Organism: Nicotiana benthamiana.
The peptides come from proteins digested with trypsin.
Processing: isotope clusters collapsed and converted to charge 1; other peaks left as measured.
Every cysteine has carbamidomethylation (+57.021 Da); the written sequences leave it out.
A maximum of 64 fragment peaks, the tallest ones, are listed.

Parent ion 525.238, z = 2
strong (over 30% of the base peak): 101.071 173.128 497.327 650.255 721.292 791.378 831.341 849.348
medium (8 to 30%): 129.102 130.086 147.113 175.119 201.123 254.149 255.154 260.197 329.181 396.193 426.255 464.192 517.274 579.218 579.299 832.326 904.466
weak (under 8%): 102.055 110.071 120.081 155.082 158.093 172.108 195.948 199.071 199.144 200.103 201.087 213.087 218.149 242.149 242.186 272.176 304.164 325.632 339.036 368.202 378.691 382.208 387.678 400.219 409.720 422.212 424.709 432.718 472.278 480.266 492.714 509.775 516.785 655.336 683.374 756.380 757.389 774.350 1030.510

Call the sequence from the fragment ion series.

For precursor m/z 525.238 and charge 2+: neutral mass 1048.461 Da.

y series (read from the C-terminus; start 19.018, water plus a proton):
y1 175.119: +156.101 = R
y2 304.164: +129.045 = E
y3 464.192: +160.028 = C(+57.02)
y4 579.218: +115.026 = D
y5 650.255: +71.037 = A
y6 721.292: +71.037 = A
y7 849.348: +128.056 = Q
The gap from the last y ion to the whole peptide (MH+) is 200.12, which corresponds to possibly L/I + S, or T + V (order not shown)

The b series is read from the N-terminus and starts from a proton (1.007):
b2 201.123: +200.116 = possibly L/I + S, or T + V (order not shown)
b3 329.181: +128.058 = Q
b4 400.219: +71.038 = A

Reading, N- to C-terminus: [200.116]QAADCER (unresolved stretches are given as masses).

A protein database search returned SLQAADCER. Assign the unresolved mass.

200.116: SL, 200.116 by calculation
Whole peptide: calculated 1048.461 Da, measured 1048.461.

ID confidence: very high, 99%
Marked peaks:
101.071  imm(Q)
102.055  imm(E)
158.093  y1-NH3
172.108  internal-QA-CO
173.128  a2
175.119  y1
200.103  internal-QA
201.123  b2
242.149  internal-LQ
304.164  y2
325.632  y5++
329.181  b3
382.208  b4-H2O
400.219  b4
464.192  y3
579.218  y4
650.255  y5
721.292  y6
831.341  y7-H2O
832.326  y7-NH3
849.348  y7